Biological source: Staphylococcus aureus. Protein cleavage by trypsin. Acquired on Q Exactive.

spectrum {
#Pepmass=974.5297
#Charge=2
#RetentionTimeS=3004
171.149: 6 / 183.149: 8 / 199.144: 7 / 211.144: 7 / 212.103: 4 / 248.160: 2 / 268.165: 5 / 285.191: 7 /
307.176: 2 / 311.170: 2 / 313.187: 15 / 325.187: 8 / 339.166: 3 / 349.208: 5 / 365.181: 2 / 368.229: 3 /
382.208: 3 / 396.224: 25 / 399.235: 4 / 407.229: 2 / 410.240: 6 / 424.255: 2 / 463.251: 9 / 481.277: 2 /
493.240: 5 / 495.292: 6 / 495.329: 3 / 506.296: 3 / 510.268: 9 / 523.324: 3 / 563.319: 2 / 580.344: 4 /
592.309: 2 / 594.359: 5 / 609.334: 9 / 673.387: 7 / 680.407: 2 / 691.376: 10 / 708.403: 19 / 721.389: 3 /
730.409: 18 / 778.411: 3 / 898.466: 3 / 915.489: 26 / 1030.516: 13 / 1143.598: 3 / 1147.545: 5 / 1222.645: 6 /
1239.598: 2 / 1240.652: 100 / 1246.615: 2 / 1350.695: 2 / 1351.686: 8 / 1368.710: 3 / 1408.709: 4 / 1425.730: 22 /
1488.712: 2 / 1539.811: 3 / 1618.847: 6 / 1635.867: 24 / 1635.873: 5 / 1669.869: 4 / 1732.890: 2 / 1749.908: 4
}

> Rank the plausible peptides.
{"VVNPLGQPIDGQGPINTTK": "secure"}

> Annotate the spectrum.
y12 = 1240.652, y9 = 915.489, PLGQ internal = 396.224, y16 = 1635.867, y14 = 1425.730, b7 = 708.403, y7 = 730.409, b3 = 313.187, y10 = 1030.516, b7-NH3 = 691.376, y4 = 463.251, y13-NH3 = 1351.686, NPL internal = 325.187, PL-CO internal = 183.149, y6 = 673.387, PL internal = 211.144, b2 = 199.144, a3 = 285.191, a2 = 171.149, b4 = 410.240, y16-NH3 = 1618.847, y12-H2O = 1222.645, PLG internal = 268.165, y3 = 349.208, y17 = 1749.908, b6 = 580.344, y14-NH3 = 1408.709, NP internal = 212.103, a5 = 495.329, y13 = 1368.710, b5-NH3 = 506.296, y11 = 1143.598, NPLG internal = 382.208, y9-NH3 = 898.466, b5 = 523.324, y2 = 248.160, VNPL internal = 424.255, y13-H2O = 1350.695, y17-NH3 = 1732.890, a7 = 680.407, b6-NH3 = 563.319, VNP internal = 311.170

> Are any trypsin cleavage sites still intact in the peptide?
Missed cleavages: none.